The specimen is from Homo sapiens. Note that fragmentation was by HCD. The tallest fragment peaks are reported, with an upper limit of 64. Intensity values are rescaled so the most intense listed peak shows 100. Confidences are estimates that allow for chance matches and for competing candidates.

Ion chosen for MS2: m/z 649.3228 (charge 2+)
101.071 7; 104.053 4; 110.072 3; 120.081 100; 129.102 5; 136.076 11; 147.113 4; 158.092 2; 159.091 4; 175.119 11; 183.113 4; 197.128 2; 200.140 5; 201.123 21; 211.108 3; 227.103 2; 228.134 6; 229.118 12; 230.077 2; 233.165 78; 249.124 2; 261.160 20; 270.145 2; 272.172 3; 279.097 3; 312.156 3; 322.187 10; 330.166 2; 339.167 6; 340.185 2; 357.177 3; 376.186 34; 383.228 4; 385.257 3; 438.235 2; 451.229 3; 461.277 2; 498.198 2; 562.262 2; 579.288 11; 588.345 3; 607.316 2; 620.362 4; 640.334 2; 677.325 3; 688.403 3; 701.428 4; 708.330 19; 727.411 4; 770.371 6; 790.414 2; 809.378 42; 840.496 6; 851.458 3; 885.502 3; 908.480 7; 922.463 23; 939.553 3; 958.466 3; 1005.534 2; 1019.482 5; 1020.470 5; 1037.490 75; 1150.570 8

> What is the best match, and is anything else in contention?
FLDLTEQEFR
Posterior probability: 0.99

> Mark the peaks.
101.071 = imm Q | 120.081 = imm F | 158.092 = y1-NH3 | 175.119 = y1 | 201.123 = int(LD-CO) | 229.118 = int(LD) | 233.165 = a2 | 261.160 = b2 | 312.156 = int(DLT-H2O) | 322.187 = y2 | 330.166 = int(DLT) | 376.186 = b3 | 451.229 = y3 | 562.262 = y4-NH3 | 579.288 = y4 | 708.330 = y5 | 809.378 = y6 | 922.463 = y7 | 1019.482 = y8-H2O | 1020.470 = y8-NH3 | 1037.490 = y8 | 1150.570 = y9

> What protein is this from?
Eukaryotic translation initiation factor 3 subunit L (EIF3L, Q9Y262), residues 478 to 487.

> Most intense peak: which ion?
That's imm F at m/z 120.081, in other words the immonium ion of phenylalanine.